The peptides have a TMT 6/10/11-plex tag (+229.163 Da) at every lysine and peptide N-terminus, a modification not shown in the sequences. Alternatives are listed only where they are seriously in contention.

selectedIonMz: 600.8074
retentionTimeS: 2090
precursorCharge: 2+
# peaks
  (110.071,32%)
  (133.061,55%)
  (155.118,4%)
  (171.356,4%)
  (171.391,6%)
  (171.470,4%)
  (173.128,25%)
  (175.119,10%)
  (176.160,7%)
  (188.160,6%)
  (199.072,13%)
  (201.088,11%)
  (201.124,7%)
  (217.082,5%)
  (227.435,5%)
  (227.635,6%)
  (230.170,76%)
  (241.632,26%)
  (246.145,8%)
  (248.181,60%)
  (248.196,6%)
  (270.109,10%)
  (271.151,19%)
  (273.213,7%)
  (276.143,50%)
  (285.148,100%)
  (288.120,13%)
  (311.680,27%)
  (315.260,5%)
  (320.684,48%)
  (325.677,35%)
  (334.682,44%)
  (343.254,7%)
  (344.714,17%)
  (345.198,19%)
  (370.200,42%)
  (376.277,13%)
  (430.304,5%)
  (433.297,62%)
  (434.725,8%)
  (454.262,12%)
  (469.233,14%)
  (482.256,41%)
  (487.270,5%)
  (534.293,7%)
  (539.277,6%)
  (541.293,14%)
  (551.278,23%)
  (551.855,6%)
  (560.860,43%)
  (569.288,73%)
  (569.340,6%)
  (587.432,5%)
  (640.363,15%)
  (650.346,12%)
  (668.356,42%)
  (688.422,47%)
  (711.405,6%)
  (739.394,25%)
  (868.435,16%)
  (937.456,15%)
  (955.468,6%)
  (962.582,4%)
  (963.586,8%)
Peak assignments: y1 +N 133.061 | y2 +L 246.145 | b1 +D 345.198 | b2 +H 482.256 | b3 +S 569.288 | b4 +V 668.356 | b4(2+) 334.682 | b5 +A 739.394 | b5(2+) 370.200 | b6 +E 868.435 | b6(2+) 434.725 | b7 +S 955.468 | b3-H2O 551.278 | b4-H2O 650.346 | b4-H2O(2+) 325.677 | b7-H2O 937.456 | b7-H2O(2+) 469.233 | a2 454.262 | a3 541.293 | a4 640.363 | internal-AES-H2O 270.109 | internal-AES 288.120 | imm(H) 110.071 | tag ion 230.170
Best candidate: DHSVAESLN (very high, 99%)
Modified residues: only the fixed ones | Monoisotopic mass: 1199.5985 Da | Precursor mass error: +1.4 ppm | Bonds covered: 8 of 8 | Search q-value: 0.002 | Source protein: Delta(3,5)-Delta(2,4)-dienoyl-CoA isomerase, mitochondrial (ECH1, Q13011) | Species: Homo sapiens | Specificity: one end was not made by the enzyme | Order not fixed by the main ion series: none

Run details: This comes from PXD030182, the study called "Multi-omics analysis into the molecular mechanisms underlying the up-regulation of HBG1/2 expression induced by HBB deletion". Organism(s): Homo sapiens. Conditions of this sample: strain: HUDEP2; material: cells; mixed conditions: wild type and HBB knockout. Proteolysis was carried out with trypsin. Acquired on LTQ Orbitrap with HCD.